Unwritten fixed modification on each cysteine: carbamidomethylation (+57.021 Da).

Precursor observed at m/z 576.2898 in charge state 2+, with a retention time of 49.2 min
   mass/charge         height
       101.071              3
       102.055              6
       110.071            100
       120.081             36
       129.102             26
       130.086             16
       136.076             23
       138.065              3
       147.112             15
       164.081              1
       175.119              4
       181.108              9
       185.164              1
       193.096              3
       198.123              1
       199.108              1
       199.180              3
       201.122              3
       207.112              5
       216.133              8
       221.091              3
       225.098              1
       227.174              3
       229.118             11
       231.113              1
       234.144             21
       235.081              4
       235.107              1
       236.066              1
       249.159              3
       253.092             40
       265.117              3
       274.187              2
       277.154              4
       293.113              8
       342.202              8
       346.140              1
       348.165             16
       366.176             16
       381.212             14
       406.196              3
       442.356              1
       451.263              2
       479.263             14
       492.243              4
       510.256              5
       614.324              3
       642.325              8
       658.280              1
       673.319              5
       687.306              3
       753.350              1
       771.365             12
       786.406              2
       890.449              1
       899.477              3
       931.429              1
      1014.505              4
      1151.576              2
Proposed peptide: HDLLYEFSK, probability 0.99
PTMs: none
Elemental formula: C54H78N12O16
Calculated mass: 1150.5659 Da
Share of listed intensity explained: 91%
Backbone bonds with an ion: 8 of 8
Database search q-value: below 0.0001
Protein: Flagellar Assembly Protein A N-terminal region domain-containing protein (HMPREF9195_01537, A0AA87NLS8)
Precursor neutral mass: 1150.565 Da
Annotation: 110.071 imm(H), 253.092 b2, 120.081 imm(F), 129.102 y1-H2O, 136.076 imm(Y), 234.144 y2, 348.165 b3-H2O, 366.176 b3, 130.086 y1-NH3, 147.112 y1, 479.263 b4, 381.212 y3, 771.365 b6, 229.118 int(DL), 642.325 b5, 293.113 int(YE), 216.133 y2-H2O, 342.202 int(DLL), 102.055 imm(E), 207.112 int(FS-CO), 673.319 y5, 510.256 y4, 1014.505 y8, 277.154 int(LY), 235.081 b2-H2O, 492.243 y4-H2O, 201.122 int(DL-CO), 249.159 int(LY-CO), 265.117 int(YE-CO), 406.196 int(LYE), 899.477 y7, 227.174 int(LL), 614.324 a5, 199.180 int(LL-CO), 451.263 a4, 1151.576 prec, 786.406 y6, 235.107 int(FS), 753.350 b6-H2O, 225.098 a2

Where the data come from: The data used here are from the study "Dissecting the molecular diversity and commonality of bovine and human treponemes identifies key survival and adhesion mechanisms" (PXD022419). The sample: material: cell pellet. The proteins had been digested by trypsin. MS used: Q Exactive.